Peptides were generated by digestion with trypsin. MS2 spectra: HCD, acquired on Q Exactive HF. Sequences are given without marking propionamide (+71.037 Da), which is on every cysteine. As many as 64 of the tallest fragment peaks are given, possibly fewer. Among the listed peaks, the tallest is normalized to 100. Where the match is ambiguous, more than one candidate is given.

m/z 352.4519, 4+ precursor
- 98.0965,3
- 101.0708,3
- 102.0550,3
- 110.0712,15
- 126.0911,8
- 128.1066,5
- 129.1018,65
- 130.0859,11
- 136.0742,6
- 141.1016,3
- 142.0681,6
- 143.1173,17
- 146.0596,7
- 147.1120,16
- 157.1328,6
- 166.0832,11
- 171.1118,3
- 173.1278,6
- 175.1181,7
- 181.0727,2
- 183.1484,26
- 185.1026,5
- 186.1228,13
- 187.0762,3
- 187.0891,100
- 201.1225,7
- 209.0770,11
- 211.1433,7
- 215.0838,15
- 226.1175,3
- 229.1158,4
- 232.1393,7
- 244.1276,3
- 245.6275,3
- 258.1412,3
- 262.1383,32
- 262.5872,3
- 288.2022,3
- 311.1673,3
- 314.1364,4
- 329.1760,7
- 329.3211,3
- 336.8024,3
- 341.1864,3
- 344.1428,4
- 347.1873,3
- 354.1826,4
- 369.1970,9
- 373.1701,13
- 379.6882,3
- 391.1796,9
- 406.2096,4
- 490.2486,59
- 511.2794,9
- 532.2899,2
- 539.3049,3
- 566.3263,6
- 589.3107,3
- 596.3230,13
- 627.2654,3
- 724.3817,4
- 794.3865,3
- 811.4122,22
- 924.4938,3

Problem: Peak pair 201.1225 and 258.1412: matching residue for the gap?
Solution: With a residue mass of 57.0215, glycine (G) matches the gap of 57.0187.

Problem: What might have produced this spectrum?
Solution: VTGKPISQGGIHGR
Confidence in the match: 99%

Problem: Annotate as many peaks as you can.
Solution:
mz,ion
811.4122,y8
110.0712,imm H
596.3230,y6
511.2794,y10²⁺
369.1970,y3
201.1225,b2
232.1393,y2
175.1181,y1
173.1278,a2
185.1026,y3²⁺
406.2096,y8²⁺
724.3817,y7
354.1826,y7-NH3²⁺
924.4938,y9
101.0708,imm Q
539.3049,y5
341.1864,y10³⁺
794.3865,y8-NH3
258.1412,b3

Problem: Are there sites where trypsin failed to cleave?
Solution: Zero missed sites.